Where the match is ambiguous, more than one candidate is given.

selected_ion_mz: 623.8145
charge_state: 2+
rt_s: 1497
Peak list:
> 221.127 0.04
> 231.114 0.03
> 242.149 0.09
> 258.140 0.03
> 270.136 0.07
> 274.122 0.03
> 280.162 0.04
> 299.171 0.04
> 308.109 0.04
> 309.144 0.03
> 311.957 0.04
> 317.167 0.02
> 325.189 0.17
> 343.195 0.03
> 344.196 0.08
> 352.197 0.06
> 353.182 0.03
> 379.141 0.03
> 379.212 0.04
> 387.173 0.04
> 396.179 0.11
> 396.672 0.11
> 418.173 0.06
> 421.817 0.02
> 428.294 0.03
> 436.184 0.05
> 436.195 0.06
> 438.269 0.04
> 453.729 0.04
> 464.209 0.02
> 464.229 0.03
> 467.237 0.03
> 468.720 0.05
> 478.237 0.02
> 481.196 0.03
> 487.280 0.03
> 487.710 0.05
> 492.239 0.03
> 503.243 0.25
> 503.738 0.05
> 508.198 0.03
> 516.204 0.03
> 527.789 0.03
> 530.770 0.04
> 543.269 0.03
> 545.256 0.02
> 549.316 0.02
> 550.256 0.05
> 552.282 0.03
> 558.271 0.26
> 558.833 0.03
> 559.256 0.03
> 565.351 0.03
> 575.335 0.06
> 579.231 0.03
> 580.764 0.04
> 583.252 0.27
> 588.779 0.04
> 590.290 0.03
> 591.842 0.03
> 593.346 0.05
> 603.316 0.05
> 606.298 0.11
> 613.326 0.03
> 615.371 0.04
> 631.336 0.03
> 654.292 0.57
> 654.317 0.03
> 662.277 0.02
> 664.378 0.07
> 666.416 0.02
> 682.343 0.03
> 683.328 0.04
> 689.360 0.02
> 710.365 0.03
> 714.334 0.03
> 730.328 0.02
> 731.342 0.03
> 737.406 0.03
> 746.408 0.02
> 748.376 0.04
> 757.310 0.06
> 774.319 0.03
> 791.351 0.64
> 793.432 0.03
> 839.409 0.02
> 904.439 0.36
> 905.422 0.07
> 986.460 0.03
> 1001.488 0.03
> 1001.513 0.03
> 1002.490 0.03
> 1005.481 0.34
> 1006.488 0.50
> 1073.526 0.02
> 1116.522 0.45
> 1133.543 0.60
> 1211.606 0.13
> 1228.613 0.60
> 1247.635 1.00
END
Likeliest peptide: IQTIHAFC[Carbamidomethyl]EK
Confidence: high, 99%
Modified residues: carbamidomethylation on C8 | Error: -2.5 ppm | Share of listed intensity explained: 50% | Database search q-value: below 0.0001 | Source protein: DNA 3'-5' helicase (addA, A0A0H3CCR6) | Location: 117-126 | Organism: Caulobacter vibrioides | Observed mass: 1245.614 Da
Peaks accounted for: 242.15 is b2; 258.14 is y2-H2O; 308.11 is int. FC[Carbamidomethyl]; 325.19 is b3-H2O; 343.20 is b3; 352.20 is int. TIH; 379.14 is int. AFC[Carbamidomethyl]; 387.17 is y6-H2O^2; 396.18 is y6^2; 418.17 is y3-H2O; 436.18 is y3; 438.27 is b4-H2O; 503.24 is y8^2; 516.20 is int. HAFC[Carbamidomethyl]; 558.27 is y9-H2O^2; 575.34 is b5-H2O; 583.25 is y4; 593.35 is b5; 654.29 is y5; 664.38 is b6; 774.32 is y6-NH3; 791.35 is y6; 793.43 is b7-H2O; 904.44 is y7; 1005.48 is y8; 1116.52 is y9-NH3; 1133.54 is y9

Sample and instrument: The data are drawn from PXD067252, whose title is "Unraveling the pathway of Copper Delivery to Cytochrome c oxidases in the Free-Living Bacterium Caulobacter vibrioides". Organism of origin: Caulobacter vibrioides NA1000. Cleaved with trypsin. MS/MS acquired on timsTOF Pro.